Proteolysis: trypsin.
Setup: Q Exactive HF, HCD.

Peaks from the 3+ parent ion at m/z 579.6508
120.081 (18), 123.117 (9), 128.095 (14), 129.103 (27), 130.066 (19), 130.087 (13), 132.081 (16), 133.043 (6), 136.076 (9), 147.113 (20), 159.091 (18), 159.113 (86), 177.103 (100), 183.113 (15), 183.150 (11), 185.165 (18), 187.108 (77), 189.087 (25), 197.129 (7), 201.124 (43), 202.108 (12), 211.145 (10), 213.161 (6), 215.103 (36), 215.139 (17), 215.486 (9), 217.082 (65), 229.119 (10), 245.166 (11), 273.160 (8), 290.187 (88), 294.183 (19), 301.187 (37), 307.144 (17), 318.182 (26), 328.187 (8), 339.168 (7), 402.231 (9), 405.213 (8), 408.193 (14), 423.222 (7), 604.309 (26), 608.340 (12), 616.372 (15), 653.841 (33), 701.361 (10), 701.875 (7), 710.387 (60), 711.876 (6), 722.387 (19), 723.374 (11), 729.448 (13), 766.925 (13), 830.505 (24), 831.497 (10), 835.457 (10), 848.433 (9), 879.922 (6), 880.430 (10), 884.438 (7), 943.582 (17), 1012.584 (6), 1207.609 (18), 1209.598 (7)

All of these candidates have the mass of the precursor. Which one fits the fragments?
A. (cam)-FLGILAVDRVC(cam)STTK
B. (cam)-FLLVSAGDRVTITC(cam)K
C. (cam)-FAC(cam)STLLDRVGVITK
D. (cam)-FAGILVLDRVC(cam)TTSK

Answer: B, (cam)-FLLVSAGDRVTITC(cam)K.

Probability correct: 0.85
Fragment annotation: 120.081 -> F immonium, 129.103 -> y(1)-H2O, 130.087 -> y(1)-NH3, 133.043 -> C(cam) immonium, 147.113 -> y(1), 177.103 -> a(1), 290.187 -> a(2), 307.144 -> y(2), 318.182 -> b(2), 408.193 -> y(3), 604.309 -> y(11)^2, 653.841 -> y(12)^2, 701.875 -> y(13)-NH3^2, 710.387 -> y(13)^2, 766.925 -> y(14)^2, 1207.609 -> y(11)